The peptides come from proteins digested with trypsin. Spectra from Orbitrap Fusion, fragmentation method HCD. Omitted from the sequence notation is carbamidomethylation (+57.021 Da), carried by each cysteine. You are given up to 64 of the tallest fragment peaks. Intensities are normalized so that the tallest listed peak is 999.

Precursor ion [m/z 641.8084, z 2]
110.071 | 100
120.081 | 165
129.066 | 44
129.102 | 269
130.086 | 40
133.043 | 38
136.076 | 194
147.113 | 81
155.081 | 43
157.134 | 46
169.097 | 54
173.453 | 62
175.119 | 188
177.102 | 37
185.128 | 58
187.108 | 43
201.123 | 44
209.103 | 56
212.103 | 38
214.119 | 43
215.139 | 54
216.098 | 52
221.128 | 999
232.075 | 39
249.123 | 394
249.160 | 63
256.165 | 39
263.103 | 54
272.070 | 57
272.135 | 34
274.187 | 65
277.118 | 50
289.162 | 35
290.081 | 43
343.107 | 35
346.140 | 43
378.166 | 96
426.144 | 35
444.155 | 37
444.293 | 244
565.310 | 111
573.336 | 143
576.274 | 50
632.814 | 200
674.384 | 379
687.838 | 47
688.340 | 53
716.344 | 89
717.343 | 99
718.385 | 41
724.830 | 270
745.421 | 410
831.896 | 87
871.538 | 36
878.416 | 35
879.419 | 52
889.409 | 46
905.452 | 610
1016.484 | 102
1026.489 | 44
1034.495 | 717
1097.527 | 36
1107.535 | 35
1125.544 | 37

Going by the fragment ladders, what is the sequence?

The precursor ion (m/z 641.8084, charge 2+) has a neutral mass of 1281.602 Da.

y ladder, read from the C-terminal end, beginning with water plus a proton (19.018):
y1 175.119: +156.101 = R
y2 274.187: +99.068 = V
y4 444.293: +170.106 = a gap consistent with A + V, or G + L/I
y5 573.336: +129.043 = E
y6 674.384: +101.048 = T
y7 745.421: +71.037 = A
y8 905.452: +160.031 = C(+57.02)
y9 1034.495: +129.043 = E
What remains between the final y ion and the whole peptide (MH+)? 248.11 = a gap consistent with F + T

With a proton (1.007) as the starting point, the b ladder from the N-terminus reads:
b2 249.123: +248.116 = a gap consistent with F + T
b3 378.166: +129.043 = E

Result: <248.116>ECATE<170.106>VR, incomplete where a mass is shown.

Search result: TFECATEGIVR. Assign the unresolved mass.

248.116: TF, 248.116 by calculation
170.106: GI, 170.106 by calculation
Its calculated mass is 1281.602 Da, and the precursor gives 1281.602.

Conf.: 0.99
Peaks accounted for: 175.119: y1 | 274.187: y2 | 444.293: y4 | 573.336: y5 | 674.384: y6 | 745.421: y7 | 905.452: y8 | 1034.495: y9 | 249.123: b2 | 378.166: b3 | 1016.484: y9-H2O | 221.128: a2 | 232.075: CA internal | 272.070: EC-H2O internal | 277.118: FE internal | 290.081: EC internal | 120.081: Imm-F | 133.043: Imm-C(cam)